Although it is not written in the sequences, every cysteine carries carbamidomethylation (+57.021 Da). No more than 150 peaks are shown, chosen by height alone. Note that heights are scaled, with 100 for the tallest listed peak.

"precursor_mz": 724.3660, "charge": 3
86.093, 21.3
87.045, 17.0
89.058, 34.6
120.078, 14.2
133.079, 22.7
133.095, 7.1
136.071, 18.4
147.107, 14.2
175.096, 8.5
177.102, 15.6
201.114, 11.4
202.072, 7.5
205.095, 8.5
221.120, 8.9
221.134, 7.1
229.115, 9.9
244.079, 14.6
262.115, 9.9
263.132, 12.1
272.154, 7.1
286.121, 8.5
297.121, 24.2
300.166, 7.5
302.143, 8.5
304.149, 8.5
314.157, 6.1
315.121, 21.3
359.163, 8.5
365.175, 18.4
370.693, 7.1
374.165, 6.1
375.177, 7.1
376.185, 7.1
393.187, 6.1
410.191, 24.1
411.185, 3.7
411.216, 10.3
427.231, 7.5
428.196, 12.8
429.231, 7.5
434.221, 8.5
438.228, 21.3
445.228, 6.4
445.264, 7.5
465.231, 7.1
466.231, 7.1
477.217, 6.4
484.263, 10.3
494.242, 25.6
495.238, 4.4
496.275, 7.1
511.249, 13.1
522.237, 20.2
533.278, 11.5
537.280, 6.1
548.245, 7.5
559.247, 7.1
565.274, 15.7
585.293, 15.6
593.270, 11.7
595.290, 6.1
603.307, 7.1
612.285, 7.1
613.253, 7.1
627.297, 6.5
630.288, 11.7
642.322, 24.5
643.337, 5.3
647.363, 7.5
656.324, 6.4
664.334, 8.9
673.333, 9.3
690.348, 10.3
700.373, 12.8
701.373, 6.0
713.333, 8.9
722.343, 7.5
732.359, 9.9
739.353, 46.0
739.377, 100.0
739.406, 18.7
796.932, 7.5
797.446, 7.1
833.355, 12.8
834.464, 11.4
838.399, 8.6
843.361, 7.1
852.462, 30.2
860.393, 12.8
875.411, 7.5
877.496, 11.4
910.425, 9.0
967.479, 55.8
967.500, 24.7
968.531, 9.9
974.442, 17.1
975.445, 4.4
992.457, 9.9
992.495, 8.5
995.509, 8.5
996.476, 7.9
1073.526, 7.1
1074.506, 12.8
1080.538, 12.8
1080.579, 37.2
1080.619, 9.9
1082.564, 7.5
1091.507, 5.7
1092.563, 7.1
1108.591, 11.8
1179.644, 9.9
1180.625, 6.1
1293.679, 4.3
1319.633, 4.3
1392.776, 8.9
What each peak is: 120.078: F immonium; 297.121: b3-18; 411.185: b4-17; 438.228: y4; 559.247: b5; 585.293: y5; 593.270: internal PGFGYA; 612.285: b6-18; 613.253: b6-17; 630.288: b6; 642.322: y6; 643.337: y18^3+; 713.333: b7-18; 722.343: y7-17; 739.377: y7; 852.462: y8; 860.393: b8-18; 967.479: y9; 974.442: b9-18; 975.445: b9-18 isotope; 992.457: b9; 1073.526: b10-18; 1074.506: b10-17; 1080.579: y10; 1091.507: b10; 1179.644: y11; 1293.679: y12; 1319.633: b12
Best candidate: ENALMATFNVIDLPGFGYAK
Estimated confidence: 75%
Alternative assignments: ENALTTTFNVIDLPGFGYAK (prob. 20%)
Observed mass: 2170.076 Da

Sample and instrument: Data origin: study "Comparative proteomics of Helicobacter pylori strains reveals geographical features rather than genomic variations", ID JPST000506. The digest was prepared with trypsin.